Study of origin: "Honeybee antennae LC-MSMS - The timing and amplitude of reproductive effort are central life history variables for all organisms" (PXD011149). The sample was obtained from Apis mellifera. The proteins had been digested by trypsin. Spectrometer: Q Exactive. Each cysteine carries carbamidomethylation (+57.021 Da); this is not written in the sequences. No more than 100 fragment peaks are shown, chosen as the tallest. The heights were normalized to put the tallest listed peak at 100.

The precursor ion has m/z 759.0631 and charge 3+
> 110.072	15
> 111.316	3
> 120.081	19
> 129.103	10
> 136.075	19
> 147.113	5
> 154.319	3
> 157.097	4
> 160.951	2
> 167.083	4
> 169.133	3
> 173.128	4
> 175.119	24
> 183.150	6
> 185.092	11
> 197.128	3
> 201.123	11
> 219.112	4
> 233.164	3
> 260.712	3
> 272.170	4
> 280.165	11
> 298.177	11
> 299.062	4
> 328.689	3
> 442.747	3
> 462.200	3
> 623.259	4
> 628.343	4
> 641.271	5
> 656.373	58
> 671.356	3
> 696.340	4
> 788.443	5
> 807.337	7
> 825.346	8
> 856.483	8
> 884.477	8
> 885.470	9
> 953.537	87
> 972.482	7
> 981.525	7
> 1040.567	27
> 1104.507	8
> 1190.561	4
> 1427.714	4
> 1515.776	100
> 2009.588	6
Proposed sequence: WDHTTPSPLSLSPSLPSLSPR, 90%
Formula: C102H159N27O32 | Mass error: +1.3 ppm | Matched intensity: 55% | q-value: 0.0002 | Taxon: Apis mellifera | Observed mass: 2274.167 Da | Order taken from the database: W1-T5, P6-S7, P8-L11, S14-L15, S17-S19
Annotation: y(1) = 175.119, y(2) = 272.170, y(5)²⁺ = 280.165, y(6) = 656.373, y(6)²⁺ = 328.689, y(8) = 856.483, y(9) = 953.537, y(10) = 1040.567, b(5) = 641.271, b(7) = 825.346, b(5)-H2O = 623.259, b(7)-H2O = 807.337, b(10)-H2O = 1104.507, int(PS-CO) = 157.097, int(PS-H2O) = 167.083, int(LS-CO) = 173.128, int(PS) = 185.092, int(LS) = 201.123, int(SPL) = 298.177, H immonium = 110.072